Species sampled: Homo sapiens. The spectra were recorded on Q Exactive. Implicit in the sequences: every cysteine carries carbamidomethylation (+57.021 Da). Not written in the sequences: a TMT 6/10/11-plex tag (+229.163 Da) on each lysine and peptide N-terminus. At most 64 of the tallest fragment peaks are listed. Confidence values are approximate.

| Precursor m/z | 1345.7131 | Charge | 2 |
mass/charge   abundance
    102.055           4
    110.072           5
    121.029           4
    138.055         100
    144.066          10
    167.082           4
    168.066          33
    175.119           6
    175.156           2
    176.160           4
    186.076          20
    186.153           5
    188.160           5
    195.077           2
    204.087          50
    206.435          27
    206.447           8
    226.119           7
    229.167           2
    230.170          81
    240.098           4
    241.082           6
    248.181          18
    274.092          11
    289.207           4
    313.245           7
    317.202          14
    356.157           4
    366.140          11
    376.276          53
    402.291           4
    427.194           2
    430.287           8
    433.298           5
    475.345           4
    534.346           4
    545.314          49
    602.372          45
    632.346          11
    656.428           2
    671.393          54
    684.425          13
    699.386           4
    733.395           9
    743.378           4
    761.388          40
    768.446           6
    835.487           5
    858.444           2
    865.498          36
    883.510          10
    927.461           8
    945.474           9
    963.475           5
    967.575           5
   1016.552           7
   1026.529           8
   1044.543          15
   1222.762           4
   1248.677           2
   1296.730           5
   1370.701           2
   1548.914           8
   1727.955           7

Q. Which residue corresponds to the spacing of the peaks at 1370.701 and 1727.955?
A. They sit 357.254 apart, and that matches lysine (K) with a TMT 6/10/11-plex tag (residue mass 357.258).

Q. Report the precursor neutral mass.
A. Mass (neutral) 2689.412 Da, computed as (m/z − 1.00728) × 2.

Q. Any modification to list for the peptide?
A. Yes, the peptide is modified: phosphorylation on S16.

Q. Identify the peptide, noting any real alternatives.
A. SLDSEPSVPSAAKPPS[Phospho]PEK (0.99)

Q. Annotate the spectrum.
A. 102.055: immonium E, 230.170: cleaved tag, 289.207: a1, 317.202: b1, 376.276: y1, 402.291: a2, 430.287: b2, 545.314: b3, 602.372: y3, 632.346: b4, 671.393: y4-H3PO4, 684.425: internal PSAAK, 733.395: a5, 743.378: b5-H2O, 761.388: b5, 768.446: y5-H3PO4, 858.444: b6, 865.498: y6-H3PO4, 927.461: b7-H2O, 945.474: b7, 963.475: y6, 1016.552: a8, 1026.529: b8-H2O, 1044.543: b8, 1222.762: y7-H3PO4, 1296.730: prec-H3PO4^2, 1370.701: b12, 1548.914: y11-H3PO4, 1727.955: b13

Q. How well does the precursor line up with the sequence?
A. The calculated m/z equals 1345.7165; accordingly, the error equals -2.5 ppm.

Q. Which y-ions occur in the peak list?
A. y1, y3 and y6.

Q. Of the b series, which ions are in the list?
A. b1, b2, b3, b4, b5, b6, b7, b8, b12 and b13.